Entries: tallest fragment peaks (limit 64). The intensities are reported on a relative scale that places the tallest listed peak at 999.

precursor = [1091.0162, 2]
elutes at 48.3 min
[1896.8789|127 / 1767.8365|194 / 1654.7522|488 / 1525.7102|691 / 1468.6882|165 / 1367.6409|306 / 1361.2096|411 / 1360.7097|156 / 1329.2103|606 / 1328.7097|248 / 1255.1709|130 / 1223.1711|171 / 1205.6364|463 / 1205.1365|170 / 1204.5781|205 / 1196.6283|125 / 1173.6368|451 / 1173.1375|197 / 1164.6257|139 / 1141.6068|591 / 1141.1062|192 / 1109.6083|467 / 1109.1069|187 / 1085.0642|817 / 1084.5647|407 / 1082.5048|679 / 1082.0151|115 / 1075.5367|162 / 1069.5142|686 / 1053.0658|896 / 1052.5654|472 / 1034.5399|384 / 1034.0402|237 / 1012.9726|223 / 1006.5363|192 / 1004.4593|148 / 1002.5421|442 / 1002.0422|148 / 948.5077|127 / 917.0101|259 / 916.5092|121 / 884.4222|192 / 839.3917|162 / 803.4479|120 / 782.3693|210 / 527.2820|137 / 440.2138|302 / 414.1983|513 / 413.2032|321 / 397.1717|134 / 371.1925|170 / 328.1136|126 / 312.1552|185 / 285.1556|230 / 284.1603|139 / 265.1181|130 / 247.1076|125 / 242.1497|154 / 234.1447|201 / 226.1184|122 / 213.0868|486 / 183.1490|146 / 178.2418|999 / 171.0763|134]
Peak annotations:
234.1447  y2 +SK
1075.5367  y9
1204.5781  y10 +E
1367.6409  y11 +Y
1468.6882  y12 +T
1525.7102  y13 +G
1654.7522  y14 +E
1767.8365  y15 +L
884.4222  y15^2
1896.8789  y16 +E
1012.9726  y17^2 +Q
285.1556  b2 +[Carbamyl]-LQ
414.1983  b3 +E
527.2820  b4 +L
1004.4593  y17-NH3^2
397.1717  b3-NH3
1082.0151  precursor-H2O^2
1082.5048  precursor-NH3^2
371.1925  internal QEL
Peptide call: [Carbamyl]-LQELEGTYEENERALESK
Confidence: 85%
Formula: C91H145N25O37
Theoretical neutral mass: 2180.0233 Da
Matched intensity: 27%
Cleavages seen: 10 of 17
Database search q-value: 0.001
Stretches of unproven order: E10-E16, S17-K18

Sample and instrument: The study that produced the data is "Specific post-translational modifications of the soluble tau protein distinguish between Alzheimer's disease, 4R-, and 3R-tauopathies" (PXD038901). The sample analysed here came from Homo sapiens. Experimental condition: material: post mortem brain cortex. Proteins were digested with trypsin. Fragmentation by HCD; spectra measured on Orbitrap Fusion Lumos.